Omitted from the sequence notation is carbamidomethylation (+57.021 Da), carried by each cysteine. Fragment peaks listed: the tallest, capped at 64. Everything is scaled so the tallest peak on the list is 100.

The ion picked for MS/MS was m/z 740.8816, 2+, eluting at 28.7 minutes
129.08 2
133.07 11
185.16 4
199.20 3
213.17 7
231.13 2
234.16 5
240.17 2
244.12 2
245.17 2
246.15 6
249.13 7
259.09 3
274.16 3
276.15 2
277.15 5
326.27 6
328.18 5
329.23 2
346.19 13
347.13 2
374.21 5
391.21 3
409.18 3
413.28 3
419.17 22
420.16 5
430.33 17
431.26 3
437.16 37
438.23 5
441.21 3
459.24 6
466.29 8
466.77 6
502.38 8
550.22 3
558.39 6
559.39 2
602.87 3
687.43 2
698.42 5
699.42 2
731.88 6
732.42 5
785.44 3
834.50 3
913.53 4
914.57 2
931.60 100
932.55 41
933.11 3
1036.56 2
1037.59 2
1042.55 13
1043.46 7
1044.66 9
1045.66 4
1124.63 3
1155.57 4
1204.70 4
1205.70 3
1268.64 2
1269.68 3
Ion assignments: 234.16 [y2 +SK]; 430.33 [y4 +PV]; 558.39 [y5 +K]; 687.43 [y6 +E]; 834.50 [y7 +F]; 931.60 [y8 +P]; 466.29 [y8^2]; 1044.66 [y9 +I]; 1204.70 [y10 +C]; 602.87 [y10^2]; 277.15 [b2 +EF]; 437.16 [b3 +C]; 550.22 [b4 +I]; 129.08 [y1-H2O]; 413.28 [y4-NH3]; 913.53 [y8-H2O]; 259.09 [b2-H2O]; 419.17 [b3-H2O]; 249.13 [a2]; 409.18 [a3]; 731.88 [p-H2O^2]; 431.26 [y4+i]; 438.23 [b3+i]; 559.39 [y5+i]; 932.55 [y8+i]; 1045.66 [y9+i]; 1205.70 [y10+i]
Rank 1: EFCIPFEKPVSK 99%
Modifications: only the fixed ones
Intensity explained: 65%
Cleavages seen: 8 of 11
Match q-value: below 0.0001

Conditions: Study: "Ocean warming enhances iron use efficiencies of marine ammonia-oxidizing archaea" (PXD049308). The sample was taken from Nitrosopumilus maritimus SCM1. Conditions of this sample: strain: SCM1; material: whole cells; medium: trace metal clean medium with 1 mM ammonia. Digestion was done with trypsin. Run on Orbitrap Fusion. Fragments were measured at unit resolution, so match them within 0.5 m/z.